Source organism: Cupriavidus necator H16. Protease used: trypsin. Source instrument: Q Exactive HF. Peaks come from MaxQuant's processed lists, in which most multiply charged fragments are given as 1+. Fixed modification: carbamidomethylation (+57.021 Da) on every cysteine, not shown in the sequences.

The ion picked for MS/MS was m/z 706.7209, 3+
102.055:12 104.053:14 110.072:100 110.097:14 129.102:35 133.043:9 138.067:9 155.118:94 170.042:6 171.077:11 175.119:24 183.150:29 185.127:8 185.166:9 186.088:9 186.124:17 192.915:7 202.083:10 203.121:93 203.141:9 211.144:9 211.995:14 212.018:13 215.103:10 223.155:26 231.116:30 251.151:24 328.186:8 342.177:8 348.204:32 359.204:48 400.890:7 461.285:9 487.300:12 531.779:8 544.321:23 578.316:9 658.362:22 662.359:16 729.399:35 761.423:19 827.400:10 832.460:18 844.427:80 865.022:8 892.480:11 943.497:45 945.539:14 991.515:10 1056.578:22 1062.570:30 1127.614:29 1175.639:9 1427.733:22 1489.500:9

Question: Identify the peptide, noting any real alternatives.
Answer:
  VMPLHISNVALVDANGKPSR	99%

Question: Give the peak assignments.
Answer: 104.053 M immonium; 110.072 H immonium; 175.119 y1; 183.150 internal PL-CO; 185.127 internal AL; 186.088 internal AN; 186.124 internal GK; 202.083 internal SN; 203.121 a2; 211.144 internal PL; 215.103 internal VD; 223.155 internal LH-CO; 231.116 b2; 251.151 internal LH; 328.186 internal LVD; 342.177 y3-NH3; 348.204 internal PLH; 359.204 y3; 461.285 internal PLHI; 487.300 y4; 544.321 y5; 578.316 b5; 658.362 y6; 662.359 y13-NH3++; 729.399 y7; 827.400 y8-NH3; 844.427 y8; 892.480 b8; 943.497 y9; 1056.578 y10; 1062.570 b10; 1127.614 y11

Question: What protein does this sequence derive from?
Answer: Large ribosomal subunit protein uL24 (rplX, Q0K630), residues 60 to 79.

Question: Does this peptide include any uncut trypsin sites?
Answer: Zero missed sites.

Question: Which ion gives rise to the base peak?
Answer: The ion observed at m/z 110.072 is H immonium. It represents the immonium ion of histidine.